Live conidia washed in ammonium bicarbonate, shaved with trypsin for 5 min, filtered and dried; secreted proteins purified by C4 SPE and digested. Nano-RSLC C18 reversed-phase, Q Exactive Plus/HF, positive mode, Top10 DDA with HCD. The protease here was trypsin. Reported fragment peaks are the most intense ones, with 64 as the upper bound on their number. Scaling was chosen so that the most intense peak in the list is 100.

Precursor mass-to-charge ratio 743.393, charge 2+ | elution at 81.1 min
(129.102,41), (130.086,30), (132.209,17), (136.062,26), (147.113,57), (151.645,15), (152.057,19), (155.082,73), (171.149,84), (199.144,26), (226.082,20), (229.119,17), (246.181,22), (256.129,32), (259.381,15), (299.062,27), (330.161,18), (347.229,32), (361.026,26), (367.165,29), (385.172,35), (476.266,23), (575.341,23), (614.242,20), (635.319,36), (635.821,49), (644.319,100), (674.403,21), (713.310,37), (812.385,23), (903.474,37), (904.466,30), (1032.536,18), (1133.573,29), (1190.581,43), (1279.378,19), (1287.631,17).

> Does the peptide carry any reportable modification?
No, there is none to report.

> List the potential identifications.
VVPGTENDVVETVK (99%)

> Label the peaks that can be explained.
[(147.113, "y1"), (246.181, "y2"), (347.229, "y3"), (476.266, "y4"), (575.341, "y5"), (674.403, "y6"), (903.474, "y8"), (1032.536, "y9"), (1133.573, "y10"), (1190.581, "y11"), (1287.631, "y12"), (644.319, "y12^2"), (199.144, "b2"), (812.385, "b8"), (129.102, "y1-H2O"), (130.086, "y1-NH3"), (635.319, "y12-H2O^2"), (635.821, "y12-NH3^2"), (171.149, "a2"), (155.082, "int(PG)"), (229.119, "int(VE)"), (256.129, "int(PGT)"), (385.172, "int(PGTE)"), (614.242, "int(PGTEND)")]